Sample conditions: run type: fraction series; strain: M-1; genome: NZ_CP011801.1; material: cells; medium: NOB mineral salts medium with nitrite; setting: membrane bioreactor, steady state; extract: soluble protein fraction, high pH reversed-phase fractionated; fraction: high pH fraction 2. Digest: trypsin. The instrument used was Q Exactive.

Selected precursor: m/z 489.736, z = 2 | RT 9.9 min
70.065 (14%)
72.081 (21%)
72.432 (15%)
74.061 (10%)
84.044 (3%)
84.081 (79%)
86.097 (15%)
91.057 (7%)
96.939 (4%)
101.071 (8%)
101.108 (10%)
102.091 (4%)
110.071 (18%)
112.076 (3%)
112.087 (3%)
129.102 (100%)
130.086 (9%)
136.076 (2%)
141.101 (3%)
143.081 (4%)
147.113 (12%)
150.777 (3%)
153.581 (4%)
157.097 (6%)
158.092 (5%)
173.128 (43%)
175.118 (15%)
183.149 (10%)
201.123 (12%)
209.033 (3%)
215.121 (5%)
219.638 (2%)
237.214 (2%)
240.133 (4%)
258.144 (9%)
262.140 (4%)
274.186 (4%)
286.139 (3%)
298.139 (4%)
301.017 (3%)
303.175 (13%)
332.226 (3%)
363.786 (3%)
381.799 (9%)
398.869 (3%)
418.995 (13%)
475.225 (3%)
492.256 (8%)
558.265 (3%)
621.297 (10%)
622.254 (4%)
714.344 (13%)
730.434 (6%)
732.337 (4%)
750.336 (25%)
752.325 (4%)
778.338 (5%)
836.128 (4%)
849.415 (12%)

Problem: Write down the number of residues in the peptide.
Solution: Residue count: 9.

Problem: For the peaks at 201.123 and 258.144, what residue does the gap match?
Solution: The spacing of 57.021 matches glycine (G), whose residue mass is 57.021.

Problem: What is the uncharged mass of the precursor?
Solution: Result 977.457 Da; calc: (m/z − 1.00728) × 2.

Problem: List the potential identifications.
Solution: TVGVM(+15.99)GDQR - 99%

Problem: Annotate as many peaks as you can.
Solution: 72.081 -> V immonium, 74.061 -> a1, 84.044 -> Q-NH3 immonium, 101.071 -> Q immonium, 112.087 -> R-NH3 immonium, 158.092 -> y1-NH3, 173.128 -> a2, 175.118 -> y1, 201.123 -> b2, 240.133 -> b3-H2O, 258.144 -> b3, 303.175 -> y2, 475.225 -> y4, 622.254 -> y5, 714.344 -> y7-CH4SO, 778.338 -> y7
Another precursor seems to contribute: KVEEVMSR/2 at m/z 489.26, with 492.256 -> y4, 621.297 -> y5, 750.336 -> y6, 849.415 -> y7